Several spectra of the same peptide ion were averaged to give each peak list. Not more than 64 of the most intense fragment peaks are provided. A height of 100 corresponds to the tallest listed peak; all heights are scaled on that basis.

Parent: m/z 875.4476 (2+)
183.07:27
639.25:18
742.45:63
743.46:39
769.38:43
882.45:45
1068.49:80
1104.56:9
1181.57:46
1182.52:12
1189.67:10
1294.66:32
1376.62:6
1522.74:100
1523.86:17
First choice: QVPMLLWLSEDYQK - highly likely, 90%
Elemental formula: C81H124N18O23S
Calculated monoisotopic mass: 1748.8807 Da
Backbone bonds with an ion: 6 of 13
From protein: Phosphoethanolamine transferase EptA (eptA, P30845)
Organism: Escherichia coli
Residues whose order the peaks leave open: Q1-V2, P3-M4, S9-K14
Fragment matches:
183.07:27 "unassigned"
639.25:18 "y10-H2O^2+ or y10-NH3^2+"
742.45:63 "unassigned"
743.46:39 "unassigned"
769.38:43 "y6"
882.45:45 "y7"
1068.49:80 "y8"
1104.56:9 "unassigned"
1181.57:46 "y9"
1182.52:12 "y9 13C"
1189.67:10 "unassigned"
1294.66:32 "y10"
1376.62:6 "unassigned"
1522.74:100 "y12"
1523.86:17 "y12 13C"

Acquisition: Species sampled: Escherichia coli. Tandem mass spectra were obtained by HCD. Low-resolution MS/MS; allow 0.5 m/z on fragment masses.